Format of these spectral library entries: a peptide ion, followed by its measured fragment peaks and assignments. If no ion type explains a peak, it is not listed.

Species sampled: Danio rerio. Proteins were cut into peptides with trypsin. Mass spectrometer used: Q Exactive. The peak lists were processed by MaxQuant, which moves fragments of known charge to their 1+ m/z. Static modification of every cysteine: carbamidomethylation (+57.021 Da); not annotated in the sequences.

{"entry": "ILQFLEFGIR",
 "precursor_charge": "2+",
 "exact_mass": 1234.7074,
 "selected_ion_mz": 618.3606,
 "msms": [[101.071, 29, "immonium Q"], [120.081, 11, "immonium F"], [158.092, 4, "y1-NH3"], [175.119, 14, "y1"], [199.180, 65, "a2"], [225.123, 3, "LE-H2O internal"], [227.175, 22, "b2"], [233.164, 3, "FL-CO internal"], [242.150, 18, "LQ internal"], [243.133, 3, "LE internal"], [248.139, 9, "QF-CO internal"], [261.159, 5, "FL internal"], [276.134, 8, "QF internal"], [288.204, 3, "y2"], [345.225, 17, "y3"], [355.235, 14, "b3"], [372.191, 4, "FLE-H2O internal"], [389.216, 3, "LQF internal"], [390.204, 2, "FLE internal"], [475.261, 2, "y4-NH3"], [492.293, 34, "y4"], [603.327, 3, "y5-H2O"], [621.334, 38, "y5"], [734.418, 50, "y6"], [881.486, 100, "y7"], [991.534, 51, "y8-H2O"], [992.520, 15, "y8-NH3"], [1009.543, 86, "y8"], [1122.629, 10, "y9"]]}
Confidence: 0.99

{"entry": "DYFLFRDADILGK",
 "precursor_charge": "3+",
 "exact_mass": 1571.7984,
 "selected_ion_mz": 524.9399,
 "msms": [[120.081, 23, "immonium F"], [129.102, 14, "y1-H2O"], [130.086, 6, "y1-NH3"], [136.076, 23, "immonium Y"], [147.113, 10, "y1"], [186.124, 8, "y2-H2O"], [187.107, 2, "y2-NH3"], [204.134, 31, "y2"], [233.165, 4, "FL-CO internal"], [251.103, 100, "a2"], [261.087, 2, "b2-H2O"], [261.160, 1, "FL internal"], [279.097, 13, "b2"], [317.218, 9, "y3"], [426.166, 1, "b3"], [430.301, 6, "y4"], [444.251, 1, "y8^2"], [1034.562, 11, "y9"], [1147.646, 27, "y10"], [1294.713, 55, "y11"]]}
Confidence: 0.99

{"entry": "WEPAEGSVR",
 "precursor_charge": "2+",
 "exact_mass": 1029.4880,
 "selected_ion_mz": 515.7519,
 "msms": [[102.055, 10, "immonium E"], [159.092, 11, "immonium W"], [175.119, 22, "y1"], [288.133, 7, "a2"], [298.137, 4, "EPA internal"], [316.129, 9, "b2"], [418.240, 8, "y4"], [547.282, 8, "y5"], [618.317, 16, "y6"], [715.372, 100, "y7"]]}
Confidence: 0.99